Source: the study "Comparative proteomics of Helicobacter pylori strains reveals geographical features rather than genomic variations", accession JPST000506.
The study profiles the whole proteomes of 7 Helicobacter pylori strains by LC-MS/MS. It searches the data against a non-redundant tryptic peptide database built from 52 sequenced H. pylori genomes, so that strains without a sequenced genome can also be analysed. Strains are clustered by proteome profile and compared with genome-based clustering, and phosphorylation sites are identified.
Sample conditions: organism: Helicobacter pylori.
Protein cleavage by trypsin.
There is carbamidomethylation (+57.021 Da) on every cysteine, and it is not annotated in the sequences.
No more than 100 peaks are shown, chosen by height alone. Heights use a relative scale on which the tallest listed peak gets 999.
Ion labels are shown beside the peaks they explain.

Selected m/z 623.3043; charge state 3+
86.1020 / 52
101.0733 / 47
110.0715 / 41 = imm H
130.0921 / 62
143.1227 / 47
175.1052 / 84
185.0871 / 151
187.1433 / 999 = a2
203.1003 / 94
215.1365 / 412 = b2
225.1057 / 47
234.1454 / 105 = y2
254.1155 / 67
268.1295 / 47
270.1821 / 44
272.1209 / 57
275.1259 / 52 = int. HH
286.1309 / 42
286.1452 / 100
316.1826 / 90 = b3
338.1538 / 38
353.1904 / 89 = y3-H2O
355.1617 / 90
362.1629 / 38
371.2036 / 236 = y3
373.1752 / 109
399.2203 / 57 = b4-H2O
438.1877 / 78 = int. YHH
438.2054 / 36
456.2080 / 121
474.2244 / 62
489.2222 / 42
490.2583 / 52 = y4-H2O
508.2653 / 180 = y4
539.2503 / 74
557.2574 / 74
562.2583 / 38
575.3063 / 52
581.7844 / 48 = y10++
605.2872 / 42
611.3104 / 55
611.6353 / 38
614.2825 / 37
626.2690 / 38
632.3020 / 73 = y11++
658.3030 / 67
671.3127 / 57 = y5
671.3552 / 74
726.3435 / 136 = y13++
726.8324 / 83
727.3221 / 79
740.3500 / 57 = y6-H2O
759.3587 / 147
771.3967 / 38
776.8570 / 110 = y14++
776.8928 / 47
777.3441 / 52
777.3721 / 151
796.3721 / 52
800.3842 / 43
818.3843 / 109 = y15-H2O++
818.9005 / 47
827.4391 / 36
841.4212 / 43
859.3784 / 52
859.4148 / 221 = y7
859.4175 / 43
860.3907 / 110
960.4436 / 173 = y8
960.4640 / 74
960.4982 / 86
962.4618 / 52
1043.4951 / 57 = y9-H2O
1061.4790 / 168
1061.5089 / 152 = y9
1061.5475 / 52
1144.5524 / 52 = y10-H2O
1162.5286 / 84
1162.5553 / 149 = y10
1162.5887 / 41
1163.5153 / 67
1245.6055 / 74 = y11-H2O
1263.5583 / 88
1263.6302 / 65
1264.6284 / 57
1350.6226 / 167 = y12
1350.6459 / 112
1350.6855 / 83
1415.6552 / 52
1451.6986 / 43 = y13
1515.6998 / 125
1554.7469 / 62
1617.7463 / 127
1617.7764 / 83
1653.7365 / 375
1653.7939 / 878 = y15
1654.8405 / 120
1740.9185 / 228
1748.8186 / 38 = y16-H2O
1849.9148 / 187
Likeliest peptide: TLTTTSTTTTTSYHHSK, probability 99%
PTMs: none | Cleavages seen: 13 of 16 | Precursor neutral mass: 1866.891 Da